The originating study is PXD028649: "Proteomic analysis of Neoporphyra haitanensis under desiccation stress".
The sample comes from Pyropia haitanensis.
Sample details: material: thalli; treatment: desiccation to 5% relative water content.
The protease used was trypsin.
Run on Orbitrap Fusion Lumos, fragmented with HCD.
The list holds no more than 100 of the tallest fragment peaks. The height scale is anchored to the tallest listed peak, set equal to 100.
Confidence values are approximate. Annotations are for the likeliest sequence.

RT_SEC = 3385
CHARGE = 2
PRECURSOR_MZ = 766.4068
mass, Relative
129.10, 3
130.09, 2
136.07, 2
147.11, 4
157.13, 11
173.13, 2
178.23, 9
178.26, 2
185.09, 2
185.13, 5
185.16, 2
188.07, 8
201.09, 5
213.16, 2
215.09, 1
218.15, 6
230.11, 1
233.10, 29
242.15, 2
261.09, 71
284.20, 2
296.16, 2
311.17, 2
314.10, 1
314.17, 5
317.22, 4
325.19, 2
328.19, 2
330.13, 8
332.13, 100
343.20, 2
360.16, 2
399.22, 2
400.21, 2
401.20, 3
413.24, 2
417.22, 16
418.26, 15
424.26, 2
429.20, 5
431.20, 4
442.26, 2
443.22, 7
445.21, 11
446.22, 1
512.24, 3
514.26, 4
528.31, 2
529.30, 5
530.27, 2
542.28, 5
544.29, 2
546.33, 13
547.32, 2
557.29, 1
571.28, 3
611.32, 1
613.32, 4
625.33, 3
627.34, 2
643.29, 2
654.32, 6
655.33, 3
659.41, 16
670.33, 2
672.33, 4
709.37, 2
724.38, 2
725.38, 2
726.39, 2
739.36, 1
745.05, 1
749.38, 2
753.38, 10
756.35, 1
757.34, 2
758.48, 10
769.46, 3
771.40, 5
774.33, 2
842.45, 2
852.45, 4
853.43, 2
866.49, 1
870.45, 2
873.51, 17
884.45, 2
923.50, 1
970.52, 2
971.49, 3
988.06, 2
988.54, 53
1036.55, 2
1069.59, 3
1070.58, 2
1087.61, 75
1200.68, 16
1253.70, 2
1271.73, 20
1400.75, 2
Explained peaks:
ion	m/z
y1 +K	147.11
y2 +A	218.15
y3 +V	317.22
y4 +T	418.26
y5 +Q	546.33
y6 +L	659.41
y7 +V	758.48
y8 +D	873.51
y9 +D	988.54
y10 +V	1087.61
y11 +I	1200.68
y12 +A	1271.73
y13 +E	1400.75
b2 +ME	261.09
b3 +A	332.13
b4 +I	445.21
b5 +V	544.29
b7 +DD	774.33
y1-H2O	129.10
y1-NH3	130.09
y5-H2O	528.31
y5-NH3	529.30
y9-H2O	970.52
y9-NH3	971.49
y10-H2O	1069.59
y10-NH3	1070.58
y12-H2O	1253.70
a2	233.10
a4	417.22
int. AI-CO	157.13
int. AI	185.13
int. IV-CO	185.16
int. EA	201.09
int. IV	213.16
int. QT	230.11
int. LQ	242.15
int. AIV	284.20
int. EAI-H2O	296.16
int. EAI	314.17
int. IVD	328.19
int. VDD	330.13
int. AIVD	399.22
int. VDDV	429.20
int. VLQT	442.26
int. IVDD	443.22
Call: MEAIVDDVLQTVAK 99%
Modified residues: none
Elemental formula: C66H114N16O23S
Intensity explained: 80%
Bonds covered: 13 of 13
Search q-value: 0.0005
Order not shown by the fragments: none